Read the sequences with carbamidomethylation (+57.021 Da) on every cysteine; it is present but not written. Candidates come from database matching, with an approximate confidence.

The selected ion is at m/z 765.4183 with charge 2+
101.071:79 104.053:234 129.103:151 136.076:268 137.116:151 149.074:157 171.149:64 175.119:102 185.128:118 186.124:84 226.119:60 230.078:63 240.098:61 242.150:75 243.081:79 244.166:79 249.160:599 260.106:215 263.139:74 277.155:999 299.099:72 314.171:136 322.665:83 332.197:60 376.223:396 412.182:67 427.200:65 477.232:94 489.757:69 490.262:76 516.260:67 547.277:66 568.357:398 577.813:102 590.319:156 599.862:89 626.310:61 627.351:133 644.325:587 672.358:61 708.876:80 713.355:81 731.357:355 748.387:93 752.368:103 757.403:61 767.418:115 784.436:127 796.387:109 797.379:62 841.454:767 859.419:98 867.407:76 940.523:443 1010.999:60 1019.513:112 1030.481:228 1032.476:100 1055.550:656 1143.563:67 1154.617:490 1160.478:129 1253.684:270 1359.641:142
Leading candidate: IYVVDVGSEPRAPK - confident
Formula: C69H112N18O21; Error: -1.9 ppm; Share of listed intensity explained: 56%; Protein match: Methanethiol oxidase (SELENBP1, Q13228); Residues: 104-117; Protein's organism: Homo sapiens; Measured neutral mass: 1528.822 Da; Order not shown by the fragments: S8-E9, P10-A12, P13-K14
What each peak is: 129.103 = y1-H2O, 136.076 = imm. Y, 244.166 = y2, 249.160 = a2, 263.139 = int YV, 277.155 = b2, 314.171 = int VVD, 376.223 = b3, 477.232 = int YVVD, 568.357 = y5, 577.813 = y11++, 590.319 = b5, 627.351 = y12++, 708.876 = y13++, 784.436 = y7, 841.454 = y8, 940.523 = y9, 1055.550 = y10, 1154.617 = y11, 1253.684 = y12

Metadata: Species of origin: Homo sapiens. Sample details: material: prostate tissue, FFPE radical prostatectomy; extract: whole cell protein extract, FASP digest; method: super-SILAC spike-in, SAX fractionation, Q Exactive. The proteins had been digested by trypsin. Fragmented using HCD.